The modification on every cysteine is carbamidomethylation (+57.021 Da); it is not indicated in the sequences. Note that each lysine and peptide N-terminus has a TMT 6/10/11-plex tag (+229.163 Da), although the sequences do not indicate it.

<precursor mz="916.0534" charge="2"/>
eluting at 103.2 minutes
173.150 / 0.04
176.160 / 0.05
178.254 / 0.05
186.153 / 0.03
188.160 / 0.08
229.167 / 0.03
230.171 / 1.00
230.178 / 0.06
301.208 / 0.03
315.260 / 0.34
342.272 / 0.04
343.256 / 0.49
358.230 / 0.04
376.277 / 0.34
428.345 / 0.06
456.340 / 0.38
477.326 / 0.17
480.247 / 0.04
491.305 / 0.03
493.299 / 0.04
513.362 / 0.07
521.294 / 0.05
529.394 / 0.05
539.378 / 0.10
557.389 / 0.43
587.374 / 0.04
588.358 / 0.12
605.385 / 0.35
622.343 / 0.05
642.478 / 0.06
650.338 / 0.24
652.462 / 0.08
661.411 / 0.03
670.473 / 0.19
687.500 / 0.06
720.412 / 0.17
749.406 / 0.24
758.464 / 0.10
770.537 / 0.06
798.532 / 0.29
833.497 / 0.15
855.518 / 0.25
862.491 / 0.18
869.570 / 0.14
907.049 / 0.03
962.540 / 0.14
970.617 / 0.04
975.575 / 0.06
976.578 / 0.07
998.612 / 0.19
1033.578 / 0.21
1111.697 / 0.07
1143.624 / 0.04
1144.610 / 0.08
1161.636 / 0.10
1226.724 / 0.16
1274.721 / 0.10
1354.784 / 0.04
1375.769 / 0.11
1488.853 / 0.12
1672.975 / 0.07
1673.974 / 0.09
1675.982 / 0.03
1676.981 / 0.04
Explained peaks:
| m/z | ion |
|---|---|
| 376.28 | y1 +K |
| 477.33 | y2 +T |
| 605.39 | y3 +Q |
| 720.41 | y4 +D |
| 833.50 | y5 +L |
| 962.54 | y6 +E |
| 1033.58 | y7 +A |
| 1161.64 | y8 +Q |
| 1274.72 | y9 +L |
| 1375.77 | y10 +T |
| 1488.85 | y11 +L |
| 343.26 | b1 +I |
| 456.34 | b2 +L |
| 557.39 | b3 +T |
| 670.47 | b4 +L |
| 798.53 | b5 +Q |
| 869.57 | b6 +A |
| 998.61 | b7 +E |
| 1111.70 | b8 +L |
| 1226.72 | b9 +D |
| 1354.78 | b10 +Q |
| 587.37 | y3-H2O |
| 588.36 | y3-NH3 |
| 1143.62 | y8-H2O |
| 1144.61 | y8-NH3 |
| 539.38 | b3-H2O |
| 652.46 | b4-H2O |
| 315.26 | a1 |
| 428.35 | a2 |
| 529.39 | a3 |
| 642.48 | a4 |
| 770.54 | a5 |
| 970.62 | a7 |
| 907.05 | prec-H2O^2 |
| 230.17 | whole tag |
Sequences that fit: {"ILTLQAELDQTK": "99%"}
Chemical formula: C76[13C]8H145N17[15N]2O25
Share of listed intensity explained: 75%
Cleavages seen: 11 of 11
Protein match: Protein GrpE (grpE, B8FUN5)
Organism: Desulfitobacterium hafniense
Neutral mass: 1830.092 Da
Residues the ladder does not order: none
Probable co-eluting peptide: AGYEVIIPPGLDK, charge 2, m/z 915.55; its peaks: b2 358.23, y2 491.31, b3 521.29, b4 650.34, y4 661.41, b5 749.41, y5 758.46, y6 855.52, b6 862.49, b7 975.58

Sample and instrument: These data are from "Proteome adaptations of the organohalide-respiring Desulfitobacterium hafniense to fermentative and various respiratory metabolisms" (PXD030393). Sample from Desulfitobacterium hafniense DCB-2. Sample details: strain: DCB-2; material: cells; extract: OFF-Gel peptide fraction; fraction: 02. The sample was digested using trypsin. Fragmentation: HCD; instrument: Orbitrap Fusion Lumos.